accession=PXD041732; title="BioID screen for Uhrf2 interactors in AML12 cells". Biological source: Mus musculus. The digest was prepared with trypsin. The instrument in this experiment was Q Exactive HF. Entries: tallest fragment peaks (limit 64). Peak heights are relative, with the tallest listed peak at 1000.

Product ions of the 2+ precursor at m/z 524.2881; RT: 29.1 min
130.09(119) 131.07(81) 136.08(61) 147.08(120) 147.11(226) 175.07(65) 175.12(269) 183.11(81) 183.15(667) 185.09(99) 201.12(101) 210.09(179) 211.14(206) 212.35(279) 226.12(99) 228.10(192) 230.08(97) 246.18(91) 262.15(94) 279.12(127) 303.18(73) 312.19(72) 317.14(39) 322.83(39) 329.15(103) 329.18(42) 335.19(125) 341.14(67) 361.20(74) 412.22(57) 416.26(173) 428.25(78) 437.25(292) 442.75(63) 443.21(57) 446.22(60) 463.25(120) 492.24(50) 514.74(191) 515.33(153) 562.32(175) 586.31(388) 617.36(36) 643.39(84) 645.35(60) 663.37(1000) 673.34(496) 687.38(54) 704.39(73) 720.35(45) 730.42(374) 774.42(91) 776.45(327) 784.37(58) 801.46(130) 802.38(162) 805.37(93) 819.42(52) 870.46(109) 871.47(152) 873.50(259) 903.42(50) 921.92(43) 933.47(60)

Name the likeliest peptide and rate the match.
SSPITVQTSK (confidence 99%)

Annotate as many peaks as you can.
| m/z | ion |
|---|---|
| 130.09 | y1-NH3 |
| 147.08 | a2 |
| 147.11 | y1 |
| 175.07 | b2 |
| 312.19 | int. PIT |
| 329.18 | int. TVQ |
| 335.19 | y3 |
| 428.25 | y8-H2O++ |
| 437.25 | y8++ |
| 446.22 | y4-NH3 |
| 463.25 | y4 |
| 562.32 | y5 |
| 645.35 | y6-H2O |
| 663.37 | y6 |
| 776.45 | y7 |
| 873.50 | y8 |
Apparently also in the isolation window: GSTASQVLQR, charge 2, m/z 523.78; its peaks: y1 175.12, y2 303.18, b4 317.14, y3 416.26, y4 515.33, y5 643.39, y6 730.42, y7 801.46